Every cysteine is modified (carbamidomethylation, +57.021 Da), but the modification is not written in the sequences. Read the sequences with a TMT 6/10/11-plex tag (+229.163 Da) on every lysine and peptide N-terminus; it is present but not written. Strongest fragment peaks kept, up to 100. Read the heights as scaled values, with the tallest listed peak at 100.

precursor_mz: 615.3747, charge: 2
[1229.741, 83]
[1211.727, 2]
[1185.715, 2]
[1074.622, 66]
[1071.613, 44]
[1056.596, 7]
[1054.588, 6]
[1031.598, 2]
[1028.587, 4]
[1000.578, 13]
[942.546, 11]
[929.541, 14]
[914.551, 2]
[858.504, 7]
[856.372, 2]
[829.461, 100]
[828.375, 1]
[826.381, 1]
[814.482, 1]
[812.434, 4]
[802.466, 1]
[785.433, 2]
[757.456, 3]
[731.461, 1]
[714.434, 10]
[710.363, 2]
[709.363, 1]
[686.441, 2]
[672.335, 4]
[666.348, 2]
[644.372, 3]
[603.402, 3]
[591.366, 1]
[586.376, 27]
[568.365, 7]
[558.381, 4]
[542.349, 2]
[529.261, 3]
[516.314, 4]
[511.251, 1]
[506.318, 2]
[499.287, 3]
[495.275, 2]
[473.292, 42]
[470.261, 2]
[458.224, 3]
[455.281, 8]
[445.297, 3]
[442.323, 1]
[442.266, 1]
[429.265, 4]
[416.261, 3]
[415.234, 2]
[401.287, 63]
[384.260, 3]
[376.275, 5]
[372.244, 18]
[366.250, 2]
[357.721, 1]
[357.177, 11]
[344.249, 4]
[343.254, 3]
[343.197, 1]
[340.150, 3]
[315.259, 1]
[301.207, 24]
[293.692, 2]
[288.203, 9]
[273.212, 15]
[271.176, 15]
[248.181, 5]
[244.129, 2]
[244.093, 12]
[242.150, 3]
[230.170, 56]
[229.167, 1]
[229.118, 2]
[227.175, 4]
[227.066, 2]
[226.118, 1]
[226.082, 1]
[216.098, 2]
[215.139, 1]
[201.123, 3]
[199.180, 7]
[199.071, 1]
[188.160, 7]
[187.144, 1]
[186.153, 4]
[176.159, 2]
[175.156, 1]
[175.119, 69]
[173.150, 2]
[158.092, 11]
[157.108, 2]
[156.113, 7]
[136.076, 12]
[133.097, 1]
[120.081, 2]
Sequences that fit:
1. AATLQDIIR (99%)
PTMs: only the fixed ones
Molecular formula: C51[13C]4H97N14[15N]O16
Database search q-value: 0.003
Peptide ends: one end was not made by the enzyme
Order not shown by the fragments: none
Annotated peaks: 175.119 y1; 288.203 y2; 401.287 y3; 516.314 y4; 644.372 y5; 757.456 y6; 858.504 y7; 929.541 y8; 301.207 b1; 372.244 b2; 473.292 b3; 586.376 b4; 714.434 b5; 829.461 b6; 942.546 b7; 157.108 y1-H2O; 158.092 y1-NH3; 271.176 y2-NH3; 384.260 y3-NH3; 499.287 y4-NH3; 455.281 b3-H2O; 568.365 b4-H2O; 812.434 b6-NH3; 273.212 a1; 344.249 a2; 445.297 a3; 558.381 a4; 686.441 a5; 914.551 a7; 1229.741 parent; 187.144 internal TL-CO; 199.180 internal II-CO; 201.123 internal DI-CO; 215.139 internal TL; 216.098 internal QD-CO; 227.175 internal II; 229.118 internal DI; 242.150 internal LQ; 244.093 internal QD; 343.197 internal TLQ; 357.177 internal LQD; 458.224 internal TLQD; 470.261 internal LQDI; 230.170 tag ion

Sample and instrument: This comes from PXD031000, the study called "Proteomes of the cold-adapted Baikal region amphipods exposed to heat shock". The sample: organism: Eulimnogammarus cyaneus; material: whole body; mixed conditions: heat shock (24.6 °C, 24 h), control 6 °C before and after exposition, pooled reference. The proteins were cleaved with trypsin. The instrument was Q Exactive. Peaks come from MaxQuant's processed lists, in which most multiply charged fragments are given as 1+.